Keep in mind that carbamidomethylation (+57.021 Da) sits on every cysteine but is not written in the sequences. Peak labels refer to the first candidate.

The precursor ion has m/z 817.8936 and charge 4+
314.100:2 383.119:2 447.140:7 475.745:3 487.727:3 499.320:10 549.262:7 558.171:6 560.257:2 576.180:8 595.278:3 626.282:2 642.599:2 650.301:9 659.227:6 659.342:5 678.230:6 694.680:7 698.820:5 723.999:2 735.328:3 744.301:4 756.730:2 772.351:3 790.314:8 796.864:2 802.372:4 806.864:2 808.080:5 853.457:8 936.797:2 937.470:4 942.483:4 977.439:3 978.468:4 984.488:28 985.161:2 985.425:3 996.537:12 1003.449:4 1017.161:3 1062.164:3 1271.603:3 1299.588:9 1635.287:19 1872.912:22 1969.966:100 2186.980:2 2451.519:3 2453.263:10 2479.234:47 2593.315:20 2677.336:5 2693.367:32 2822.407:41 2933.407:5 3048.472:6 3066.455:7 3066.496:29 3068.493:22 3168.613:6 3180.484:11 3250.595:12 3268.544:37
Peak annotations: 499.320 (y5+), 996.537 (y10+), 659.342 (y13++), 1872.912 (y19+), 1969.966 (y20+), 808.080 (y24+++), 2479.234 (y25+), 2693.367 (y27+), 2822.407 (y28+), 984.488 (y29+++), 3066.496 (y30+), 447.140 (b4+), 576.180 (b5+), 790.314 (b7+), 1003.449 (b9+), 1299.588 (b12+), 650.301 (b12++), 698.820 (b13++), 2933.407 (y29-H2O+), 3048.472 (y30-H2O+), 558.171 (b5-H2O+), 659.227 (b6-H2O+), 985.425 (b9-H2O+), 3268.544 (prec+)
Putative IDs:
- SDN[Deamidated]EETLGRPAQPPNAGESPHSPGVEDAPIAK: 0.85
Mods: deamidation on N3
Molecular formula: C137H214N40O53
Monoisotopic mass: 3267.5280 Da
Mass error: +5.3 ppm
Explained intensity: 67%
Source protein: LIM domain and actin-binding protein 1 (Lima1, Q9ERG0)
Organism: Mus musculus
Observed mass: 3267.545 Da
Stretches of unproven order: S1-D2, T6-L7, P10-Q12, P14-S19, P20-S22, P23-D27, A28-K32

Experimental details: The analysed material came from Mus musculus. The sample: material: bone marrow myeloma cells; treatment: immunoprecipitation with anti-YBX1 antibody; extract: YBX1 immunoprecipitate, in-gel trypsin digest. The protein sample was treated with trypsin for digestion. These are CID spectra acquired on Q Exactive HF.